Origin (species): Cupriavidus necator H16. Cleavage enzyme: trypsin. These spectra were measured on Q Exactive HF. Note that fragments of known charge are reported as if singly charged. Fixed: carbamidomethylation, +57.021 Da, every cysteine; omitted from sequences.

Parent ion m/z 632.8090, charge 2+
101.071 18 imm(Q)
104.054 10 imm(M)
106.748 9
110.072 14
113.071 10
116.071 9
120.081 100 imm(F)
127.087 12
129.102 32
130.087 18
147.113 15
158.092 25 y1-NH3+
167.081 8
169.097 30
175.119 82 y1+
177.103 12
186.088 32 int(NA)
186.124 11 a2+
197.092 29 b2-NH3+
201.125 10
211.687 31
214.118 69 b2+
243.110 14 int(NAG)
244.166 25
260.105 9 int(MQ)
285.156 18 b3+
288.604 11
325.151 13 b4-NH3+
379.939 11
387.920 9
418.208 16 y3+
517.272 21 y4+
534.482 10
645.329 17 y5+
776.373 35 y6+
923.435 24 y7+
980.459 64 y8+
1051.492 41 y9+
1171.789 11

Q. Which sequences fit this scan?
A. VNAGFMQVQDR [99%]

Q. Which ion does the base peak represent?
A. Ion: imm(F). m/z: 120.081. Corresponds to the immonium ion of phenylalanine.

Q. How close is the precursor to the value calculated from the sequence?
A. We calculate m/z 632.8088, so the error is +0.3 ppm.

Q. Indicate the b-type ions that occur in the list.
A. b2 and b3.

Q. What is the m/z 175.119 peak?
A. Identity of m/z 175.119: y1+ - the last residue (R), charge 1+.